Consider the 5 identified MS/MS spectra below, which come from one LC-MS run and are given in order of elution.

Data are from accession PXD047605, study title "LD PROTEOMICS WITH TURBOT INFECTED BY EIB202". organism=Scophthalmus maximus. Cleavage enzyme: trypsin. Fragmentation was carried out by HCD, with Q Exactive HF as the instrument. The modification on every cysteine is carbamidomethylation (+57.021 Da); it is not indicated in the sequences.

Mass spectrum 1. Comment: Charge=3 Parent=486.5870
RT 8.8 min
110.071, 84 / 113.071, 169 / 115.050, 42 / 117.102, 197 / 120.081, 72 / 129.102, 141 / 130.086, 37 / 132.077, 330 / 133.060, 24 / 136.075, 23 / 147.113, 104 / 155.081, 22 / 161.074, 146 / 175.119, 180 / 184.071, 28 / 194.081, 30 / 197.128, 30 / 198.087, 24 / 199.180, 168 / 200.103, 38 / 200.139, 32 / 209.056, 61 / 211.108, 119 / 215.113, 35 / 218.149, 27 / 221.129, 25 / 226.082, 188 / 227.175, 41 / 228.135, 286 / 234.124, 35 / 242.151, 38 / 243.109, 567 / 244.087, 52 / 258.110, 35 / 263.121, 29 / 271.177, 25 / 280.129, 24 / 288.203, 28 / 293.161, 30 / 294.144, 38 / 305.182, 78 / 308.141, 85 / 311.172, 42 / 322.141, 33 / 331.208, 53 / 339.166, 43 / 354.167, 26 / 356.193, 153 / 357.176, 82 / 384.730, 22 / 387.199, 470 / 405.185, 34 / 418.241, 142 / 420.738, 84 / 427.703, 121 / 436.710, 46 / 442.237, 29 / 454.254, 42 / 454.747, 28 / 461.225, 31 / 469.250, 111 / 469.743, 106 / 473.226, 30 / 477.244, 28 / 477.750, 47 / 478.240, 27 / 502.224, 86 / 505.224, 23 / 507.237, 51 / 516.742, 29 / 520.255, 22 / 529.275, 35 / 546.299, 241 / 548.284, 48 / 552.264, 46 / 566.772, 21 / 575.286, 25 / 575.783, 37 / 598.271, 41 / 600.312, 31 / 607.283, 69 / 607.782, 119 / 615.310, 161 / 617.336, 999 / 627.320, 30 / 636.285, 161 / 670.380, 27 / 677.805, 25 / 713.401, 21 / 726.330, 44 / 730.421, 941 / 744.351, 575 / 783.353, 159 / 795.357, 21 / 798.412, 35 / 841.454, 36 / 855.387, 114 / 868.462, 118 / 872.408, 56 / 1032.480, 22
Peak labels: [(147.113, "y1"), (218.149, "y2"), (305.182, "y3"), (442.237, "y4"), (798.412, "y7"), (473.226, "y8²⁺"), (1032.480, "y9"), (516.742, "y9²⁺"), (552.264, "y10²⁺"), (227.175, "b2"), (129.102, "y1-H2O"), (130.086, "y1-NH3"), (200.139, "y2-H2O"), (607.283, "y11-H2O²⁺"), (607.782, "y11-NH3²⁺"), (199.180, "a2"), (110.071, "imm. H")]
Sequence: LLQASM(+15.99)ENLHSAK
ID confidence: 0.90
Molecular formula: C61H104N18O21S
Likely co-fragmented peptide: NQIAQSGVR/2 at m/z 486.76, with y1 175.119, b2 243.109, y3 331.208, b3 356.193, y4 418.241, y5 546.299, y6 617.336, y7 730.421

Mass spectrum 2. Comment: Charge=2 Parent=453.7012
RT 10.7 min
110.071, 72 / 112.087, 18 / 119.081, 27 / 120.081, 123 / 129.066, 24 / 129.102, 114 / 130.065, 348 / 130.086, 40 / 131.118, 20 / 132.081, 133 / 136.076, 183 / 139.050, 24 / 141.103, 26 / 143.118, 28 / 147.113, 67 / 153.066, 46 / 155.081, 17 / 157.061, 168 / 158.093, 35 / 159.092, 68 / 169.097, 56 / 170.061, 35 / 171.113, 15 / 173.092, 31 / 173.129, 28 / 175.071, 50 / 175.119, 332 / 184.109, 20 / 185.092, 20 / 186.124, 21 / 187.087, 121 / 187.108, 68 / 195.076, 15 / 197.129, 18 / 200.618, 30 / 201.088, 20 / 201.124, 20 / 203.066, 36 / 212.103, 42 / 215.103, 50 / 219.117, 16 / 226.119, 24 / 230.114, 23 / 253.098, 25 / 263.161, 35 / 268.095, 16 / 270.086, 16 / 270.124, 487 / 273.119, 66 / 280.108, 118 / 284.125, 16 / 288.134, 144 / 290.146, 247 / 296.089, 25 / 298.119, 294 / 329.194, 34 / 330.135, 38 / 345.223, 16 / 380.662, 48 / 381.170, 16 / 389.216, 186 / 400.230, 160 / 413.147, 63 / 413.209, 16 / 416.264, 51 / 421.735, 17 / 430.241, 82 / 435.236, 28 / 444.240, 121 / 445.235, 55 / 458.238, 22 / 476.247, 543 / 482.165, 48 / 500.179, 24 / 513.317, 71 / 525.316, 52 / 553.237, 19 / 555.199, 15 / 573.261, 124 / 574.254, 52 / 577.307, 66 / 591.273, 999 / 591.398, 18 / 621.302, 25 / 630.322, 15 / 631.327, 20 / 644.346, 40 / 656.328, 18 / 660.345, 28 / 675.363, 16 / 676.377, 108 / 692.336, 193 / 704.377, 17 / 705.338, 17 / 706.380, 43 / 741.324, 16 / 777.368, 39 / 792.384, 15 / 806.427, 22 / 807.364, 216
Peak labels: [(175.119, "y1"), (290.146, "y2"), (389.216, "y3"), (476.247, "y4"), (591.273, "y5"), (158.093, "y1-NH3"), (273.119, "y2-NH3"), (458.238, "y4-H2O"), (230.114, "y4-NH3²⁺"), (573.261, "y5-H2O"), (298.119, "b2-H2O"), (413.147, "b3-H2O"), (500.179, "b4-H2O"), (288.134, "a2"), (169.097, "int SV-H2O"), (175.071, "int DS-CO"), (187.108, "int SV"), (203.066, "int DS"), (215.103, "int VD"), (112.087, "imm. R-NH3"), (159.092, "imm. W")]
Sequence: EWDSVDR
ID confidence: 0.99
Molecular formula: C38H55N11O15

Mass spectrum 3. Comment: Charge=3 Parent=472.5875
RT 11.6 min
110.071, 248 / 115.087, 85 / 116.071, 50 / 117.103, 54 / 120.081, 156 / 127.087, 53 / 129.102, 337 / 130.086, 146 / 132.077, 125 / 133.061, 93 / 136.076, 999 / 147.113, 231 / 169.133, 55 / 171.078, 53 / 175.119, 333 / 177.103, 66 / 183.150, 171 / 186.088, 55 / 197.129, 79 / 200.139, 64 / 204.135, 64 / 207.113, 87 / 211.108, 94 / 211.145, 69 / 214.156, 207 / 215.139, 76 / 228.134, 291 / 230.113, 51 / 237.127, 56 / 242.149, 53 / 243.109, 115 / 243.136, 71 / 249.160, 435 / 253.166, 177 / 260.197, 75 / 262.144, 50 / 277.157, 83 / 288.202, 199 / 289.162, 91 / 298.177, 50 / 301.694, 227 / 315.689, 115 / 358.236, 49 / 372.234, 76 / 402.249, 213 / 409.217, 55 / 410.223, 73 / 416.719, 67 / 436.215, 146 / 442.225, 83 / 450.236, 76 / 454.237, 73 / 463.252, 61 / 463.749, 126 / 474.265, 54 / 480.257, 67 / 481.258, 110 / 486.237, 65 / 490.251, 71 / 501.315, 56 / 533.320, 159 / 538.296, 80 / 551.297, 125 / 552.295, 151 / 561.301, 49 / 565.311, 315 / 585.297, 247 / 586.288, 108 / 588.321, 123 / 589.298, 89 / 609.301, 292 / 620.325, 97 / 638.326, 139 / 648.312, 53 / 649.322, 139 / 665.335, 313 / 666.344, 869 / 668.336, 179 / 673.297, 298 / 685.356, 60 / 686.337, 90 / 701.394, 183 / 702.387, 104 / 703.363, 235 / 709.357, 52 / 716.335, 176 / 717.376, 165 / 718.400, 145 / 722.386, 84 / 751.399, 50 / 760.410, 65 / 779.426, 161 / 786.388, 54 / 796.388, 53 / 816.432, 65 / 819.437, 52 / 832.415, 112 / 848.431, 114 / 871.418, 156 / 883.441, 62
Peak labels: [(175.119, "y1"), (243.109, "y3²⁺"), (673.297, "y5"), (786.388, "y6"), (883.441, "y7"), (442.225, "y7²⁺"), (533.320, "b5"), (315.689, "b6²⁺"), (372.234, "b7²⁺"), (609.301, "y5-CH4SO"), (722.386, "y6-CH4SO"), (819.437, "y7-CH4SO"), (410.223, "y7-CH4SO²⁺"), (490.251, "y8-NH3²⁺"), (110.071, "imm. H"), (136.076, "imm. Y")]
Sequence: KHGPIPLSTYM(+15.99)R
ID confidence: 0.90
Molecular formula: C63H102N18O17S
Likely co-fragmented peptide: KHVDASLTYINR/3 at m/z 472.93, with y2 289.162, y3 402.249, b4 480.257, b5 551.297, y4 565.311, b6 638.326

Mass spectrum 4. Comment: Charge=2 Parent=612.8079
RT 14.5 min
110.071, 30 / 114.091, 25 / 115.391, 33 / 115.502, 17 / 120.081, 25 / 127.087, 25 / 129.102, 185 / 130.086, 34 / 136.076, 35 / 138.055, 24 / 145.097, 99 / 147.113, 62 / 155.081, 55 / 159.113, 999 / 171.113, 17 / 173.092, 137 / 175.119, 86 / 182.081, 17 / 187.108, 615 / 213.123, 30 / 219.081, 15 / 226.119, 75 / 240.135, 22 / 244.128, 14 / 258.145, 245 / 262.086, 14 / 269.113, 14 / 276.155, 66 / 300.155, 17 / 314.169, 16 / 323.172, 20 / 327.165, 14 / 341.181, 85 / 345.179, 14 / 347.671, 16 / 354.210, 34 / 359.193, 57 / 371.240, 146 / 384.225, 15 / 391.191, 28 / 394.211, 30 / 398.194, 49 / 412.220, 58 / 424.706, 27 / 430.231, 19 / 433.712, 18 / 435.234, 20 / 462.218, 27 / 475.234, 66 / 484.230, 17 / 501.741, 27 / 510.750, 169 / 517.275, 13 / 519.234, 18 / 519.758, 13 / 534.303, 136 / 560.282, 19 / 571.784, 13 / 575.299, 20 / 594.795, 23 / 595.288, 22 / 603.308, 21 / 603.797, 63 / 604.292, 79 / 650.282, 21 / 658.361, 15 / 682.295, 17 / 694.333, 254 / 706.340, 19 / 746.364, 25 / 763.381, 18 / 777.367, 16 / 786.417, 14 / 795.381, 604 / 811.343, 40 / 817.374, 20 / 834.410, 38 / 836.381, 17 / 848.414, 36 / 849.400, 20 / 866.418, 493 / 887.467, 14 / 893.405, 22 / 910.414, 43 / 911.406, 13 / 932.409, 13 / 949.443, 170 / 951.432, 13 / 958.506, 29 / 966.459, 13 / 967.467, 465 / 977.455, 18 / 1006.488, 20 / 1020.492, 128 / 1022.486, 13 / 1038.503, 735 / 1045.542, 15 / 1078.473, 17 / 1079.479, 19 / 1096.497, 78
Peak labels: [(175.119, "y1"), (371.240, "y3"), (534.303, "y4"), (694.333, "y5"), (347.671, "y5²⁺"), (795.381, "y6"), (398.194, "y6²⁺"), (866.418, "y7"), (433.712, "y7²⁺"), (967.467, "y8"), (1038.503, "y9"), (519.758, "y9²⁺"), (187.108, "b2"), (258.145, "b3"), (359.193, "b4"), (430.231, "b5"), (951.432, "b9"), (354.210, "y3-NH3"), (517.275, "y4-NH3"), (777.367, "y6-H2O"), (848.414, "y7-H2O"), (849.400, "y7-NH3"), (424.706, "y7-H2O²⁺"), (475.234, "y8-H2O²⁺"), (1020.492, "y9-H2O"), (510.750, "y9-H2O²⁺"), (560.282, "y10-H2O²⁺"), (240.135, "b3-H2O"), (341.181, "b4-H2O"), (412.220, "b5-H2O"), (159.113, "a2"), (603.797, "parent-H2O²⁺"), (604.292, "parent-NH3²⁺"), (145.097, "int AT-CO"), (155.081, "int AT-H2O"), (171.113, "int VA"), (173.092, "int AT"), (226.119, "int ATA-H2O"), (244.128, "int ATA"), (262.086, "int TC"), (345.179, "int ATAT"), (136.076, "imm. Y")]
Sequence: SVATATCYPVR
ID confidence: 0.99
Molecular formula: C52H85N15O17S

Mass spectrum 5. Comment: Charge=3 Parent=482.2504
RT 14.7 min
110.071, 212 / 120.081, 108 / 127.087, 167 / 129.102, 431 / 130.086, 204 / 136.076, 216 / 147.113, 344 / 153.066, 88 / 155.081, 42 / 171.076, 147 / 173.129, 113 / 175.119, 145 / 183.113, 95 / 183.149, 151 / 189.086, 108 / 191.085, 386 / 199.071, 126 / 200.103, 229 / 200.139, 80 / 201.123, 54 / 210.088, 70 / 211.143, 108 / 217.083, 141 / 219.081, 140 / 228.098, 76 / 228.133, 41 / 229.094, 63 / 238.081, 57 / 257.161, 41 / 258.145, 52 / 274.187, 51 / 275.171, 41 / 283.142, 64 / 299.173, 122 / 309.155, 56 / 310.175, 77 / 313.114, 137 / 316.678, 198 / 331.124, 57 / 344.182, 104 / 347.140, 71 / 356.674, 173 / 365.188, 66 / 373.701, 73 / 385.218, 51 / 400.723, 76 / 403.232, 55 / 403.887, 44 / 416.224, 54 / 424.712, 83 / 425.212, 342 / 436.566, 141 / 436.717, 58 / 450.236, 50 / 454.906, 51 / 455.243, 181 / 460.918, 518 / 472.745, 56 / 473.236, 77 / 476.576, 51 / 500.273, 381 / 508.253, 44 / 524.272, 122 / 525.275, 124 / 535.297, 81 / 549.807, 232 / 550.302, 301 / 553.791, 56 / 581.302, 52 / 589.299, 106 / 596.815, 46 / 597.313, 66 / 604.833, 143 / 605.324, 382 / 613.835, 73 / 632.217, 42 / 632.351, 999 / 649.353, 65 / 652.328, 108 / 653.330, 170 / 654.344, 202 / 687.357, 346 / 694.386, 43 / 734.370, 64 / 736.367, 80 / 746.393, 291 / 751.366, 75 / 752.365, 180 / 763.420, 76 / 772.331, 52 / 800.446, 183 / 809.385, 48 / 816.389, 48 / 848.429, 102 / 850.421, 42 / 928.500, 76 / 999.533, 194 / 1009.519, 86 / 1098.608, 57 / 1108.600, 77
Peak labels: [(147.113, "y1"), (275.171, "y2"), (403.232, "y3"), (550.302, "y4"), (687.357, "y5"), (344.182, "y5²⁺"), (800.446, "y6"), (400.723, "y6²⁺"), (928.500, "y7"), (999.533, "y8"), (500.273, "y8²⁺"), (1098.608, "y9"), (549.807, "y9²⁺"), (613.835, "y10²⁺"), (649.353, "y11²⁺"), (219.081, "b2"), (347.140, "b3"), (129.102, "y1-H2O"), (130.086, "y1-NH3"), (257.161, "y2-H2O"), (258.145, "y2-NH3"), (385.218, "y3-H2O"), (605.324, "y10-NH3²⁺"), (155.081, "b2-CH4SO"), (283.142, "b3-CH4SO"), (581.302, "b6-CH4SO"), (694.386, "b7-CH4SO"), (191.085, "a2"), (460.918, "parent-CH4SO³⁺"), (476.576, "parent-NH3³⁺"), (299.173, "int AQV"), (110.071, "imm. H"), (120.081, "imm. F")]
Sequence: M(+15.99)AQVAQIHFQQK
ID confidence: 0.99
Molecular formula: C63H101N19O18S